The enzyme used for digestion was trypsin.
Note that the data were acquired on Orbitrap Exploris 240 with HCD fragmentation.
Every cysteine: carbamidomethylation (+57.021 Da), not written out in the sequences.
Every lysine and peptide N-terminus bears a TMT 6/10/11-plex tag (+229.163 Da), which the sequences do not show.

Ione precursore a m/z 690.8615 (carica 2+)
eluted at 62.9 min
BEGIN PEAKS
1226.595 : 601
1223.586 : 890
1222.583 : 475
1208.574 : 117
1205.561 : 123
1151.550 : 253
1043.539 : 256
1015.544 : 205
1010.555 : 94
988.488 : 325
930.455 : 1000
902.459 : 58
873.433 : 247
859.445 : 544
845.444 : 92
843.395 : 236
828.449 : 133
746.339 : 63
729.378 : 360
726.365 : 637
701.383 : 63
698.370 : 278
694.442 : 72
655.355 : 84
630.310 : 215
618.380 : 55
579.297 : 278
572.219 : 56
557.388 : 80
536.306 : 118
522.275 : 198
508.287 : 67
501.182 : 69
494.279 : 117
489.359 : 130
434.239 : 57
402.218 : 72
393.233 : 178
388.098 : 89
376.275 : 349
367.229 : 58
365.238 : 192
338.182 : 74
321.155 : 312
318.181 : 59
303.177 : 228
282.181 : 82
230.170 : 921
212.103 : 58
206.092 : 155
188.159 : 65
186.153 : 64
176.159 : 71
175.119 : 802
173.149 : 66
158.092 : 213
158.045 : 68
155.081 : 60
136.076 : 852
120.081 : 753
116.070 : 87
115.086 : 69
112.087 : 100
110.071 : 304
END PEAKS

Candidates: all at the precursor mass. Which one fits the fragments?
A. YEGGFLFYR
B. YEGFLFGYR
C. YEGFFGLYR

(C)
Matched b and y ions: 8 for A, 10 for B and 13 for C.

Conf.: 99%
Interpreted peaks:
112.087	imm. R-NH3
120.081	imm. F
136.076	imm. Y
158.092	y1-NH3
175.119	y1
230.170	whole tag
318.181	FGL internal
321.155	y2-NH3
338.182	y2
365.238	a1
393.233	b1
434.239	y3-NH3
494.279	a2
508.287	y4
522.275	b2
579.297	b3
655.355	y5
698.370	a4
726.365	b4
859.445	y7
873.433	b5
902.459	a6
930.455	b6
988.488	y8
1015.544	a7
1043.539	b7